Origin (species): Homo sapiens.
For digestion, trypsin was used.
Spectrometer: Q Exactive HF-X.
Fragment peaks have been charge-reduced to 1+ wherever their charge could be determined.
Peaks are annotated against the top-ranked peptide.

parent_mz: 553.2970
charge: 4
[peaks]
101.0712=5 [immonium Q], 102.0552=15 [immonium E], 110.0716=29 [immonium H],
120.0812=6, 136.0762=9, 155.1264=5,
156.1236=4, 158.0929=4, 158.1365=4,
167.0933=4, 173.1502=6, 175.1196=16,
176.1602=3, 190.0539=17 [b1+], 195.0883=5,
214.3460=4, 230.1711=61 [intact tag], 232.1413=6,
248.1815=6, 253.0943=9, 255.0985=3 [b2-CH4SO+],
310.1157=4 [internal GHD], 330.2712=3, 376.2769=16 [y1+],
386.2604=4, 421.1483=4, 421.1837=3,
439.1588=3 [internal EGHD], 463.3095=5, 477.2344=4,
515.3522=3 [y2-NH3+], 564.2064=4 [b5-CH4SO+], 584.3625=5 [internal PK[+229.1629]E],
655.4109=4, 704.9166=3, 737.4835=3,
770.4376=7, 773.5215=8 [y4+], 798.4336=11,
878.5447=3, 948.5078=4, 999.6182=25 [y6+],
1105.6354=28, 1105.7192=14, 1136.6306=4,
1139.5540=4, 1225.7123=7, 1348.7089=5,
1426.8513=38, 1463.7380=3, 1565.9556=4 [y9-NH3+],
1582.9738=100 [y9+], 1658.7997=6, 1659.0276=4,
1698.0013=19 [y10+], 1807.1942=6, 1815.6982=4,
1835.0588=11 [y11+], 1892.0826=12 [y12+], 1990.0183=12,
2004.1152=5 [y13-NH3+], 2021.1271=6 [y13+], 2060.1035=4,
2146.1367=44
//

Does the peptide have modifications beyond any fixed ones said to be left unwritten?
Yes. To be listed: acetylation on the N-terminus, oxidation on M1, a TMT 6/10/11-plex tag on K7 and a TMT 6/10/11-plex tag on K14.

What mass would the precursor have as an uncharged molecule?
Multiplying (m/z − 1.00728) by 4 gives a neutral mass of 2209.159 Da.

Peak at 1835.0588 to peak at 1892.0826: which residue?
Peak-to-peak difference 57.0238; matches glycine (G), residue mass 57.0215.

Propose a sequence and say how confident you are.
[+42.0106]-M[+15.9949]EGHDPK[+229.1629]EPEQLRK[+229.1629]
Match confidence: 0.99

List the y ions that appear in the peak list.
y1, y4, y6, y9, y10, y11, y12 and y13.

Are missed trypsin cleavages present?
2 in total, after K7 and R13.

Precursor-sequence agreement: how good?
Calc. m/z 553.2965, error +1.0 ppm.

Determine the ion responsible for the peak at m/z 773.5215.
Assignment for m/z 773.5215: y4+, i.e. the last 4 residues (QLRK), charge 1+.